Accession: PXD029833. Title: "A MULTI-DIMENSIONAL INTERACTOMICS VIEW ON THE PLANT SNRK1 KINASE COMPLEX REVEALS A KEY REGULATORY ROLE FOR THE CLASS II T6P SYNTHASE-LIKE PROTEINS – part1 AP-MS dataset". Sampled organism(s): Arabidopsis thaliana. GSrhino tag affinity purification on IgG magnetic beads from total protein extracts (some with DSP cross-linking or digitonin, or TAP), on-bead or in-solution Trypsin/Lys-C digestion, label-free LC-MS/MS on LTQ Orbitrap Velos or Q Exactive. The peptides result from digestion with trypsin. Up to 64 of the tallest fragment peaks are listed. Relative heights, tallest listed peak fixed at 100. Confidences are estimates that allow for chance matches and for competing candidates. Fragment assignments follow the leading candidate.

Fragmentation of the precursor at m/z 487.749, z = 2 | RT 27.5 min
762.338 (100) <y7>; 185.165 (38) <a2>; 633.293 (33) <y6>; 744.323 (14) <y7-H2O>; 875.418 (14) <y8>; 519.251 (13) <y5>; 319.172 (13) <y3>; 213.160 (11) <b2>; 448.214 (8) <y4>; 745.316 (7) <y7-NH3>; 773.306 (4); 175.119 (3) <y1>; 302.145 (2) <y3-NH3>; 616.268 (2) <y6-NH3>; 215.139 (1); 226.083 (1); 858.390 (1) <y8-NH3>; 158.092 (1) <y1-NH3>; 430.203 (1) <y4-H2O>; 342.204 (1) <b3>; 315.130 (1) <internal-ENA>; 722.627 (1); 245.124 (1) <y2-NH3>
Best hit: VIENAEGSR
Assignment confidence: 99%
Close rivals: -
Modified residues: none
Theoretical neutral mass: 973.4829 Da
Matched intensity: 97%
Cleavages seen: 7 of 8
Measured neutral mass: 973.483 Da